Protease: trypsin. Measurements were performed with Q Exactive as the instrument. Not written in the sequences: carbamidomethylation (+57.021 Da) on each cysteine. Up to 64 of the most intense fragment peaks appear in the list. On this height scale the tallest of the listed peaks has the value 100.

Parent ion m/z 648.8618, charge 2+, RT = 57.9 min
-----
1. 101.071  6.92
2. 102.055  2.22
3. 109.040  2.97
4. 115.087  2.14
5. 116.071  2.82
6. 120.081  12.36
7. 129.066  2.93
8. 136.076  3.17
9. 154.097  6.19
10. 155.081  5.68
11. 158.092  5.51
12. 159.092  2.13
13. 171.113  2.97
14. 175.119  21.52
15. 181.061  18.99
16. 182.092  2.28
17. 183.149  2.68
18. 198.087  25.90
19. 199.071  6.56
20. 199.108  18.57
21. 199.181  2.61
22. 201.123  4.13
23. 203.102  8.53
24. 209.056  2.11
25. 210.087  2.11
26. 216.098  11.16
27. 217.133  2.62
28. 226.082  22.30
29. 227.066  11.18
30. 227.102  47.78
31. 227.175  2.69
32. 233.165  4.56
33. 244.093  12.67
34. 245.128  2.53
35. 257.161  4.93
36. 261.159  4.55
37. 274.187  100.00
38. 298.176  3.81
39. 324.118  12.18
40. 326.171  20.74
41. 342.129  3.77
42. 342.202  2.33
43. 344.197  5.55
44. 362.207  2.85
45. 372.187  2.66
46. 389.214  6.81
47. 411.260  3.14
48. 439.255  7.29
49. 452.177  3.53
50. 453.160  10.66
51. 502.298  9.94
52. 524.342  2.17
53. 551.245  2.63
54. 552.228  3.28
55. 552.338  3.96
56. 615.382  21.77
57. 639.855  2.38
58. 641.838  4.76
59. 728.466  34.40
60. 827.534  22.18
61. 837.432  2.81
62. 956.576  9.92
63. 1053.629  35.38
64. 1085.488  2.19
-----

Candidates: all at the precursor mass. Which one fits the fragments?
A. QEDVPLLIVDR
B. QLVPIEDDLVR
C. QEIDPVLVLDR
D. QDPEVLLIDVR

Option D. Count of matched b and y ions: 5 for A, 3 for B, 3 for C and 10 for D.

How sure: 0.99
Interpreted peaks:
y1: 175.119
y2: 274.187
y3: 389.214
y4: 502.298
y5: 615.382
y6: 728.466
y7: 827.534
y8: 956.576
y9: 1053.629
b2: 244.093
y1-NH3: 158.092
y2-NH3: 257.161
y3-NH3: 372.187
b2-H2O: 226.082
b2-NH3: 227.066
b3-NH3: 324.118
b4-H2O: 452.177
b4-NH3: 453.160
b5-H2O: 551.245
b5-NH3: 552.228
a1: 101.071
a2: 216.098
parent-H2O^2: 639.855
int PE-CO: 199.108
int LL-CO: 199.181
int PE: 227.102
int LL: 227.175
int PEV: 326.171
int DPE: 342.129
int EVL: 342.202
int PEVL: 439.255
int PEVLL: 552.338
imm. E: 102.055